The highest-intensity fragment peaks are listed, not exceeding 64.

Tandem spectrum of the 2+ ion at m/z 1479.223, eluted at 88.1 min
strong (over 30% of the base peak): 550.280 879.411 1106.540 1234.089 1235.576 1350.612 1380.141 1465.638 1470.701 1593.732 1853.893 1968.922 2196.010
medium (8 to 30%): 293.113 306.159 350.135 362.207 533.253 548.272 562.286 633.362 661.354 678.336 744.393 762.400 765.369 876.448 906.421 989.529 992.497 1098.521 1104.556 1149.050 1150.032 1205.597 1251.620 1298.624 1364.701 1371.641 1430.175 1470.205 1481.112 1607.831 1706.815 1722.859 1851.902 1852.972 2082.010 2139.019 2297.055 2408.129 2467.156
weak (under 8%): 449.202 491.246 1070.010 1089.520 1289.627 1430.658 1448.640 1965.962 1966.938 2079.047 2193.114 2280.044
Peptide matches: {"VVYEGLTGGLDFLKDDENINSQPFMR": 0.99}
Modified residues: none; Molecular formula: C131H201N33O43S; Explained intensity: 93%; Bonds covered: 22 of 25; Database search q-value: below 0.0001; Source protein: Ribulose bisphosphate carboxylase large chain (rbcL, P24313); Location: 192-217
What each peak is:
  306.159 y2
  550.280 y4
  678.336 y5
  765.369 y6
  879.411 y7
  992.497 y8
  1106.540 y9
  1235.576 y10
  1350.612 y11
  1465.638 y12
  1593.732 y13
  1706.815 y14
  1853.893 y15
  1968.922 y16
  2082.010 y17
  2139.019 y18
  1070.010 y18(2+)
  2196.010 y19
  1098.521 y19(2+)
  2297.055 y20
  1149.050 y20(2+)
  1205.597 y21(2+)
  2467.156 y22
  1234.089 y22(2+)
  1298.624 y23(2+)
  1380.141 y24(2+)
  362.207 b3
  491.246 b4
  548.272 b5
  661.354 b6
  762.400 b7
  876.448 b9
  989.529 b10
  1104.556 b11
  1251.620 b12
  1364.701 b13
  1607.831 b15
  1722.859 b16
  1851.902 b17
  1965.962 b18
  2079.047 b19
  2408.129 b22
  533.253 y4-NH3
  1089.520 y9-NH3
  2280.044 y20-NH3
  1289.627 y23-H2O(2+)
  1371.641 y24-NH3(2+)
  744.393 b7-H2O
  633.362 a6
  1470.205 precursor-H2O(2+)
  1470.701 precursor-NH3(2+)
  293.113 int(YE)
  350.135 int(YEG)
  449.202 int(VYEG)

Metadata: Sample from Ectocarpus siliculosus. Conditions of this sample: strain: Ec32; material: histones from isolated nuclei; extract: acid-extracted histones, SDS-PAGE gel band, protease digest. The proteins had been digested by trypsin. Instrument: Q Exactive HF-X; fragmentation: HCD.